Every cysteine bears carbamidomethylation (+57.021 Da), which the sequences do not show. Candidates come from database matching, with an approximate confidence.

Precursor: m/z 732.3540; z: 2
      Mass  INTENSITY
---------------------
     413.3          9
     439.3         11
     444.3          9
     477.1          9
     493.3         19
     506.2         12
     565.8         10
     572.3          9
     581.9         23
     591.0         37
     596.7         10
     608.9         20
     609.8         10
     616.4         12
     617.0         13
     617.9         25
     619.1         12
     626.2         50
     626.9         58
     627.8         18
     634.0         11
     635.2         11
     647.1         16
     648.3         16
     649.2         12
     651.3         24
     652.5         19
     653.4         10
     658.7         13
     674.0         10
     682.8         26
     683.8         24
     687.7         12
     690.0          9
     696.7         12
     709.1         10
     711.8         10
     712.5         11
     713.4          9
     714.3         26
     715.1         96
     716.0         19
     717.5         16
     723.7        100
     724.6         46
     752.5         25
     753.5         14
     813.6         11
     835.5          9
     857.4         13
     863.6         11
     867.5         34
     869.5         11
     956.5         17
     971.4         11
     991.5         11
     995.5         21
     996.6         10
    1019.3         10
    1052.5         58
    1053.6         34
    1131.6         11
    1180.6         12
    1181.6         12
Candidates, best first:
1) VLAQGQDTSACASR (0.99)
Mass error: +6.8 ppm
Cleavages seen: 9 of 13
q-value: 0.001
Source protein: Hypothetical_protein_-_conserved (LINF_330011300, A0A6L0XMQ7)
Position in protein: 643-656
Precursor neutral mass: 1462.693 Da
Assigned peaks: 493.3 (y4+), 591.0 (y11++), 626.2 (y12++), 651.3 (y6+), 712.5 (b7+), 723.7 (p-H2O++), 752.5 (y7+), 753.5 (y7+ isotope), 813.6 (b8+), 867.5 (y8+), 995.5 (y9+), 996.6 (y9+ isotope), 1052.5 (y10+), 1053.6 (y10+ isotope), 1131.6 (b11+), 1180.6 (y11+)

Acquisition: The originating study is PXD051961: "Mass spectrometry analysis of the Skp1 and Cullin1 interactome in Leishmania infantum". This one is from Leishmania infantum. Sample details: material: promastigote cells; genotype: 3xmyc-mCherry::CUL1 tagged; treatment: anti-myc pull-down, bait CUL1; extract: anti-myc immunoprecipitate, on-bead tryptic digest. Enzyme: trypsin. Data were collected with CID fragmentation on LTQ Orbitrap Velos. Expect fragment mass errors of up to 0.5 m/z.